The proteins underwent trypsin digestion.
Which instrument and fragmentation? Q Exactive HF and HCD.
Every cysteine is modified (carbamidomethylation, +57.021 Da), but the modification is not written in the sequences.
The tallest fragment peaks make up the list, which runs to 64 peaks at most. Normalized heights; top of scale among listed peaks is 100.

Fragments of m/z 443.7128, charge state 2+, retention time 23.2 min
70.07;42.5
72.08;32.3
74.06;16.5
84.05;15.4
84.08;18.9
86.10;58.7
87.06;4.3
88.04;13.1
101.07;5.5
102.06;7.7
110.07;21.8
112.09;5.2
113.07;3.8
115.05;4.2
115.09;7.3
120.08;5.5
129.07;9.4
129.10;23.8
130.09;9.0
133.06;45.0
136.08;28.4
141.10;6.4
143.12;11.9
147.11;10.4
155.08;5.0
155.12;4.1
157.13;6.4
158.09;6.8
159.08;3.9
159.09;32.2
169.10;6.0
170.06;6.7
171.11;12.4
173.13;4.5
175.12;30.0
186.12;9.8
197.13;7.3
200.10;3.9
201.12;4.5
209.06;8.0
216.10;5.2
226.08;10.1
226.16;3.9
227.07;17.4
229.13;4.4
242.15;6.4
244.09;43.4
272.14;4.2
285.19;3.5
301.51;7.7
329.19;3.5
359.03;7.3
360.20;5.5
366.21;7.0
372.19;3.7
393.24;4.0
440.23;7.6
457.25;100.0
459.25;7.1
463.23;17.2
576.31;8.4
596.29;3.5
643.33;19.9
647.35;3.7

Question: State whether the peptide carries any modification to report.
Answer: No modifications to list.

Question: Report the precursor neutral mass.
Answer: M = (m/z − 1.00728) × 2 = 885.411 Da.

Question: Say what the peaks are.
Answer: y1 at 175.12, y3 at 360.20, y4 at 457.25, y4^2+ at 229.13, y5 at 643.33, b2 at 244.09, y1-17 at 158.09, y2-17 at 272.14, y4-17 at 440.23, b2-18 at 226.08, b2-17 at 227.07, a1 at 88.04, a2 at 216.10, P immonium at 70.07, Q-17 immonium at 84.05, N immonium at 87.06, Q immonium at 101.07, R-17 immonium at 112.09, W immonium at 159.09

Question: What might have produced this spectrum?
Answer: DQWPANR
Chance of being right: 0.95

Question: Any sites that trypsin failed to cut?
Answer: No missed cleavages.

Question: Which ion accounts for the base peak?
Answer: mz=457.25; ion=y4; description=the last 4 residues (PANR), charge 1+